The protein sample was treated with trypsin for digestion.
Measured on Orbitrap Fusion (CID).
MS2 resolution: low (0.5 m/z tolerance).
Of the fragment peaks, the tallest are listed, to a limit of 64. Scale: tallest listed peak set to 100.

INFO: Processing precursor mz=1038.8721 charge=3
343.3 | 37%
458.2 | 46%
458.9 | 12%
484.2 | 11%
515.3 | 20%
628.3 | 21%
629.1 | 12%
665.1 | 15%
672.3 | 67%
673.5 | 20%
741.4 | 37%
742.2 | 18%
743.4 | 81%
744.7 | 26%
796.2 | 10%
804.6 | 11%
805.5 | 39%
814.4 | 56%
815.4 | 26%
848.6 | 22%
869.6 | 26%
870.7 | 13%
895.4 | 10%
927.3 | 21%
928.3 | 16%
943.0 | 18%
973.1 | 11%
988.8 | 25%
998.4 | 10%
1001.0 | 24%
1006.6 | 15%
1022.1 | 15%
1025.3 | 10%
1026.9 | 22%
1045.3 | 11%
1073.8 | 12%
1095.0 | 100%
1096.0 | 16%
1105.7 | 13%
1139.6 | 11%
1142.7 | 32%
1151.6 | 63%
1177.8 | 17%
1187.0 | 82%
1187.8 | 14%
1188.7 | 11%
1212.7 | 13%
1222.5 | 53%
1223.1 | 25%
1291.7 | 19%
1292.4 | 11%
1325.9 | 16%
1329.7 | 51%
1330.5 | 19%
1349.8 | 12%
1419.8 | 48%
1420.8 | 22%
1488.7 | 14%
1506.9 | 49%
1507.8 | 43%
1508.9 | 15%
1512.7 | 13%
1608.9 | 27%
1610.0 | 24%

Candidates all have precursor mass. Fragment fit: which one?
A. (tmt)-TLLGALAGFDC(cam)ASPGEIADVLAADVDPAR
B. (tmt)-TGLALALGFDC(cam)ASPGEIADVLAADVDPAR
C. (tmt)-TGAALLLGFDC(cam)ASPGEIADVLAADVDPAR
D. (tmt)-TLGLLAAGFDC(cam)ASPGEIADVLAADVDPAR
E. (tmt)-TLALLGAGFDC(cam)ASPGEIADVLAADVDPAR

E. How many b and y ions does each candidate match? 18 for A, 18 for B, 19 for C, 18 for D and 22 for E.

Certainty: firm, 99%
Annotation: 343.3 y3, 458.2 y4, 515.3 b3, 628.3 b4, 672.3 y6, 673.5 y6+i, 741.4 b5, 742.2 b5+i, 743.4 y7, 814.4 y8, 815.4 y8+i, 848.6 y17(2+), 869.6 b7, 870.7 b7+i, 895.4 b16(2+), 927.3 y9, 943.0 b17-18(2+), 1045.3 b19(2+), 1073.8 b9, 1095.0 y21(2+) or b20(2+), 1151.6 b21(2+), 1177.8 b22-18(2+), 1187.0 b22(2+), 1212.7 y12, 1222.5 b23(2+), 1291.7 y26-18(2+), 1325.9 y13, 1329.7 b25(2+), 1419.8 b12, 1420.8 b12+i, 1488.7 b13-18, 1506.9 b13, 1507.8 b13+i, 1608.9 y16, 1610.0 y16+i